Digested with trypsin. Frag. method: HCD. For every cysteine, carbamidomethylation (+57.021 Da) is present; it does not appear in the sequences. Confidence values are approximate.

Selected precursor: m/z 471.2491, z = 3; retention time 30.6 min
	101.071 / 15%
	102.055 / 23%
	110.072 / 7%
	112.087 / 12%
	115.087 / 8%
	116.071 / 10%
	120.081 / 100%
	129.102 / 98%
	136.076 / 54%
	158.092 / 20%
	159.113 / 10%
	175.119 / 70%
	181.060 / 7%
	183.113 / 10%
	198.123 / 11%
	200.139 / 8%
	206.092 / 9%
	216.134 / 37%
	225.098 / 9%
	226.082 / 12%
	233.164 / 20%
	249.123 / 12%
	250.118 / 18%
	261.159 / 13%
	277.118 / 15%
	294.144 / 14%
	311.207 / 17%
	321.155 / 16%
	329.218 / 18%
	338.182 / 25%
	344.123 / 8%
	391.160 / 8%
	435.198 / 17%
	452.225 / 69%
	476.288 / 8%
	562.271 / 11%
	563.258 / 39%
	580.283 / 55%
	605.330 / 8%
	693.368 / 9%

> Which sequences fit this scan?
1. SKIFENLQNYR: firm, 99%

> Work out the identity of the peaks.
{"y1": 175.119, "y2": 338.182, "y3": 452.225, "y4": 580.283, "y5": 693.368, "b2": 216.134, "b3": 329.218, "b4": 476.288, "b5": 605.330, "y1-NH3": 158.092, "y2-NH3": 321.155, "y3-NH3": 435.198, "y4-H2O": 562.271, "y4-NH3": 563.258, "b2-H2O": 198.123, "b3-H2O": 311.207, "IF-CO internal": 233.164, "FE-CO internal": 249.123, "IF internal": 261.159, "FE internal": 277.118, "FEN internal": 391.160, "imm Q": 101.071, "imm E": 102.055, "imm R-NH3": 112.087, "imm F": 120.081, "imm Y": 136.076}

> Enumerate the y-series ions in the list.
y1, y2, y3, y4 and y5.